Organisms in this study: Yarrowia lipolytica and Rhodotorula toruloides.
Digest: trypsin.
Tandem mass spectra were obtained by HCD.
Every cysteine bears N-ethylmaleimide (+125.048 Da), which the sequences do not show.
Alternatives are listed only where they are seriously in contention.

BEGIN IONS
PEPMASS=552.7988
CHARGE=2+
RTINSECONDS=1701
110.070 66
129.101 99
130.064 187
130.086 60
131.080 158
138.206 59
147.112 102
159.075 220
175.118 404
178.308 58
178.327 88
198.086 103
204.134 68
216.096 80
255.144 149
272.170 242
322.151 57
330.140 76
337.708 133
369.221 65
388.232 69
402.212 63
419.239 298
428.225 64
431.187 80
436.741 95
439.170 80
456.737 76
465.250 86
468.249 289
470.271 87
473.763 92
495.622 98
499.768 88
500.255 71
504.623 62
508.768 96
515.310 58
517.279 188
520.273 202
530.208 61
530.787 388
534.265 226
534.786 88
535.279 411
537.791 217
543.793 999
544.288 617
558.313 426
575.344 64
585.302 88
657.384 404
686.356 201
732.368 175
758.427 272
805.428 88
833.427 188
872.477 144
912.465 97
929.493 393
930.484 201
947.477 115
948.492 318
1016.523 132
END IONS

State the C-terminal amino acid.
R (arginine).

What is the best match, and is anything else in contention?
ASGNTVRFPR
Confidence in the match: very strong

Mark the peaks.
543.793,p-H2O++
544.288,p-NH3++
558.313,y_4-NH3
657.384,y_5-NH3
175.118,y_1
929.493,y_8-NH3
419.239,y_3
758.427,y_6-NH3
272.170,y_2
159.075,b_2
930.484,b_9
686.356,b_7
833.427,b_8
517.279,y_9++
131.080,a_2
255.144,y_2-NH3
872.477,y_7-NH3
337.708,y_5++
1016.523,y_9-NH3
198.086,b_3-H2O
912.465,b_9-H2O
508.768,y_9-NH3++
436.741,y_7-NH3++
473.763,y_8++
805.428,a_8
465.250,y_8-NH3++
431.187,b_5
216.096,b_3
456.737,b_9-H2O++
330.140,b_4
388.232,y_6++
575.344,y_4
402.212,y_3-NH3

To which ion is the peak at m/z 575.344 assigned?
The signal at m/z 575.344 corresponds to y_4, namely the last 4 residues (RFPR), charge 1+.

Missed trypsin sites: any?
Yes, 1: after R7.